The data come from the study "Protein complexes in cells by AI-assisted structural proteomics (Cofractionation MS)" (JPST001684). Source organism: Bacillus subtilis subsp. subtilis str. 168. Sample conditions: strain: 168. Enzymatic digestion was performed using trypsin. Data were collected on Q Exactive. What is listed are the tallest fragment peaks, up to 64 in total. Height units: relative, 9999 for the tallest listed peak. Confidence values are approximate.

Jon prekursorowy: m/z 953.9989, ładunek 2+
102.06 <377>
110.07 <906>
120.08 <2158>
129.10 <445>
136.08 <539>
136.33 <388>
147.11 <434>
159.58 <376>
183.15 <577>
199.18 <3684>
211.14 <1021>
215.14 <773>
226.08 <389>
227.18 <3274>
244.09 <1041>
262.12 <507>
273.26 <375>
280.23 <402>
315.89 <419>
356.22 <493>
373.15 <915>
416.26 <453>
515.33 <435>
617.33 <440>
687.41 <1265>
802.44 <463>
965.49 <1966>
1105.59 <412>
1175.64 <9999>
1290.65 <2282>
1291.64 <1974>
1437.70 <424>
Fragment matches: 102.06 Imm-E; 120.08 Imm-F; 136.08 Imm-Y; 183.15 internal PI-CO; 199.18 a2; 211.14 internal PI; 226.08 internal EN-H2O; 227.18 b2; 244.09 internal EN; 262.12 internal NF; 356.22 b3; 416.26 y3; 515.33 y4; 617.33 b5; 687.41 y6; 802.44 y7; 965.49 y8; 1175.64 y10; 1290.65 y11; 1291.64 b11
Best hit: ILENFDPIYDATVVQR[+14.0157]
Chance of being right: 85%
Calculated monoisotopic mass: 1905.9836 Da; Error: -0.2 ppm; Share of listed intensity explained: 84%; Backbone bonds with an ion: 10 of 15; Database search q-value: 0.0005; From protein: Glutamyl-tRNA(Gln) amidotransferase subunit A (gatA, O06491); Protein positions: 95-110; Measured neutral mass: 1905.983 Da